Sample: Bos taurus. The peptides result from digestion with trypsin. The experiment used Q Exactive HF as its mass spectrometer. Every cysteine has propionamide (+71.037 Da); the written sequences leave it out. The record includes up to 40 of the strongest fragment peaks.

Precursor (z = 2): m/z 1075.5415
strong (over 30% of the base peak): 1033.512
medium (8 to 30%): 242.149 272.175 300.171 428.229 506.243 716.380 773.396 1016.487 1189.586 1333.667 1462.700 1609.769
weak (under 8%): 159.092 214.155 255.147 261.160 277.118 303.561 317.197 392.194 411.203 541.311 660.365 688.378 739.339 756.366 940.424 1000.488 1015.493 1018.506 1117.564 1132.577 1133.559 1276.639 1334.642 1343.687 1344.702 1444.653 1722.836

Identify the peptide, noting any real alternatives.
WLQLFEGSGVPYGPINNMK - 99%

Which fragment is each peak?
m/z 159.092: W immonium
m/z 214.155: internal LQ-CO
m/z 242.149: internal LQ
m/z 261.160: internal LF
m/z 272.175: a2
m/z 277.118: internal FE
m/z 300.171: b2
m/z 392.194: y3
m/z 411.203: b3-NH3
m/z 428.229: b3
m/z 506.243: y4
m/z 541.311: b4
m/z 688.378: b5
m/z 716.380: y6
m/z 756.366: y7-NH3
m/z 773.396: y7
m/z 1000.488: b9-H2O
m/z 1016.487: y9-NH3
m/z 1018.506: b9
m/z 1033.512: y9
m/z 1117.564: b10
m/z 1132.577: y10
m/z 1189.586: y11
m/z 1276.639: y12
m/z 1333.667: y13
m/z 1462.700: y14
m/z 1609.769: y15
m/z 1722.836: y16